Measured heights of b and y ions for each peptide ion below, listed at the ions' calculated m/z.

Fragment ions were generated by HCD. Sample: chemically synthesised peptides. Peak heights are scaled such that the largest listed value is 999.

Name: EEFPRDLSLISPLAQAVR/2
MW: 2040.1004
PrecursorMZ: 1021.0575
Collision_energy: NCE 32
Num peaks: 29
175.119 310 y1
259.092 90 b2
473.283 50 y4
644.333 30 b11^2
659.315 70 b5
749.401 40 b13^2
754.457 120 y7
774.342 120 b6
784.920 40 b14^2
818.481 190 y15^2
841.489 230 y8
884.467 40 b16^2
887.426 30 b7
892.015 999 y16^2
954.573 110 y9
956.536 549 y17^2
974.458 40 b8
1067.657 80 y10
1087.542 70 b9
1154.689 160 y11
1200.626 100 b10
1267.773 170 y12
1287.658 130 b11
1382.800 140 y13
1497.795 60 b13
1568.832 60 b14
1696.891 40 b15
1767.928 50 b16
1866.996 80 b17

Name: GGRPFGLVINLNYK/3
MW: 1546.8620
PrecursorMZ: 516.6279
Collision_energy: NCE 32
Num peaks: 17
147.113 50 y1
271.151 60 b3
286.651 20 b6^2
310.176 130 y2
343.193 150 b7^2
382.719 50 y6^2
392.727 70 b8^2
424.219 210 y3
515.273 40 b5
537.303 200 y4
572.294 350 b6
651.346 639 y5
685.378 999 b7
764.430 609 y6
784.446 549 b8
863.499 130 y7
897.531 20 b9

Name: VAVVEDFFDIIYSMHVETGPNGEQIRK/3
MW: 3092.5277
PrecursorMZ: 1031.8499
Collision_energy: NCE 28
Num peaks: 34
147.113 37 y1
171.113 682 b2
270.181 999 b3
303.214 49 y2
369.250 134 b4
498.292 61 b5
544.357 49 y4
613.319 61 b6
732.881 73 y13^2
760.388 37 b7
841.918 158 y15^2
907.456 49 b8
923.449 280 y16^2
941.516 85 y8
979.991 317 y17^2
998.538 183 y9
1022.483 49 b9
1036.533 353 y18^2
1094.047 268 y19^2
1099.585 158 y10
1167.581 536 y20^2
1228.628 207 y11
1241.115 329 y21^2
1298.629 609 y22^2
1327.696 97 y12
1363.150 755 y23^2
1412.684 585 y24^2
1462.218 110 y25^2
1464.755 122 y13
1497.737 49 y26^2
1498.746 73 b13
1595.796 73 y14
1682.828 85 y15
1845.891 61 y16

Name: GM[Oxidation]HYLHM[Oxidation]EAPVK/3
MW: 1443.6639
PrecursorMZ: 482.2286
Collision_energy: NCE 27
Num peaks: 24
147.113 649 y1
205.064 160 b2
246.181 50 y2
342.123 100 b3
343.234 200 y3
345.678 70 y6^2
378.168 330 b6^2
414.208 699 y7^2
414.271 160 y4
451.686 90 b7^2
470.750 110 y8^2
505.186 80 b4
516.207 260 b8^2
543.314 190 y5
551.726 999 b9^2
600.252 350 b10^2
618.270 200 b5
620.811 889 y10^2
649.786 140 b11^2
690.349 280 y6
755.329 80 b6
827.408 90 y7
940.492 70 y8
1102.444 140 b9

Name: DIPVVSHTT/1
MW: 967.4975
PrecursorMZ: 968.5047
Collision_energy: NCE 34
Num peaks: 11
120.066 20 y1
221.113 110 y2
229.118 290 b2
358.172 999 y3
425.239 460 b4
445.204 679 y4
524.308 130 b5
544.273 300 y5
611.340 60 b6
740.394 320 y7
748.399 30 b7

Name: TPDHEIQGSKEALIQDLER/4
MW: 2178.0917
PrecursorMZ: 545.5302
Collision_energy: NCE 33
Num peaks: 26
175.119 250 y1
199.108 30 b2
304.162 220 y2
314.135 30 b3
330.669 30 y5^2
411.193 30 b7^2
417.246 470 y3
451.194 60 b4
532.273 999 y4
547.267 40 b10^2
580.236 210 b5
611.789 150 b11^2
647.307 380 b12^2
660.331 949 y5
679.867 30 y12^2
693.320 210 b6
703.849 310 b13^2
760.391 30 b14^2
773.415 140 y6
821.379 150 b7
878.400 70 b8
886.499 30 y7
957.536 50 y8
965.432 120 b9
1086.579 30 y9
1093.527 30 b10

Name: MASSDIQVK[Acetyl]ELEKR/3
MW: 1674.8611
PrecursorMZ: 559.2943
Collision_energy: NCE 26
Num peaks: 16
175.119 10 y1
203.085 130 b2
303.214 30 y2
432.257 10 y3
472.282 20 y7^2
536.311 30 y8^2
545.341 10 y4
592.854 70 y9^2
650.367 70 y10^2
674.383 30 y5
693.883 140 y11^2
737.399 999 y12^2
772.918 659 y13^2
844.489 50 y6
943.557 40 y7
1071.616 30 y8

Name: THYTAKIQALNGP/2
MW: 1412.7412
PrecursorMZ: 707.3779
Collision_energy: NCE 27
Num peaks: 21
116.071 250 y1
173.092 230 y2
239.114 999 b2
287.135 180 y3
402.177 380 b3
503.225 100 b4
507.772 90 b9^2
564.314 170 b10^2
574.262 130 b5
599.315 90 y6
621.336 300 b11^2
649.846 310 b12^2
656.854 110 y12^2
815.441 110 b7
840.494 70 y8
911.531 100 y9
943.500 80 b8
1012.579 270 y10
1014.537 130 b9
1127.621 280 b10
1175.642 559 y11

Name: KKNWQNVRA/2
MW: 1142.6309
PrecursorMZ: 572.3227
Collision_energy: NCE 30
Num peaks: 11
246.156 50 y2
257.197 190 b2
371.240 70 b3
459.267 80 y4
508.275 599 y8^2
527.799 100 b8^2
557.319 50 b4
587.326 170 y5
773.405 320 y6
887.448 999 y7
1015.543 230 y8

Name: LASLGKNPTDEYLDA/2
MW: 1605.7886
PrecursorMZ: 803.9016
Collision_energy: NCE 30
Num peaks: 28
185.128 959 b2
205.082 729 y2
272.160 759 b3
318.166 430 y3
385.245 150 b4
441.756 30 b9^2
442.266 100 b5
481.229 110 y4
499.269 200 b10^2
563.791 769 b11^2
570.361 210 b6
610.272 40 y5
645.322 220 b12^2
684.404 579 b7
701.864 40 b13^2
759.378 30 b14^2
781.457 40 b8
882.504 130 b9
923.399 170 y8
997.531 210 b10
1037.442 30 y9
1126.574 999 b11
1165.537 40 y10
1222.559 200 y11
1289.637 579 b12
1335.643 50 y12
1402.721 60 b13
1422.675 70 y13

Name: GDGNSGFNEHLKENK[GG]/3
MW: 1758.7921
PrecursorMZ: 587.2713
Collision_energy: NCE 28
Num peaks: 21
173.056 320 b2
230.077 80 b3
261.156 130 y1
344.120 50 b4
375.199 60 y2
431.152 40 b5
441.743 30 y6^2
504.241 40 y3
506.265 30 y7^2
563.286 170 y8^2
632.336 100 y4
636.820 240 y9^2
665.331 739 y10^2
708.847 999 y11^2
745.420 90 y5
750.329 10 b14^2
765.868 240 y12^2
794.379 679 y13^2
882.479 70 y6
1011.522 20 y7
1125.565 20 y8

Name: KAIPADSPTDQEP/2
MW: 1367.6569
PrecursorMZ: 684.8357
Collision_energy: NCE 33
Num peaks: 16
116.071 999 y1
200.139 70 b2
245.113 20 y2
313.223 669 b3
410.276 20 b4
481.313 60 b5
562.783 10 b11^2
596.340 150 b6
627.304 30 b12^2
683.372 200 b7
686.299 30 y6
881.473 100 b9
996.500 170 b10
1056.448 50 y10
1124.558 150 b11
1253.601 160 b12

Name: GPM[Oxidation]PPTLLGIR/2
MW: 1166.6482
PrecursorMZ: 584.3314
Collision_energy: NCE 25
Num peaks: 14
155.081 40 b2
175.119 10 y1
302.117 190 b3
345.224 30 y3
385.250 10 y7^2
399.170 30 b4
433.777 190 y8^2
458.309 10 y4
507.294 90 y9^2
555.821 50 y10^2
769.493 90 y7
823.438 10 b8
866.546 999 y8
1013.581 70 y9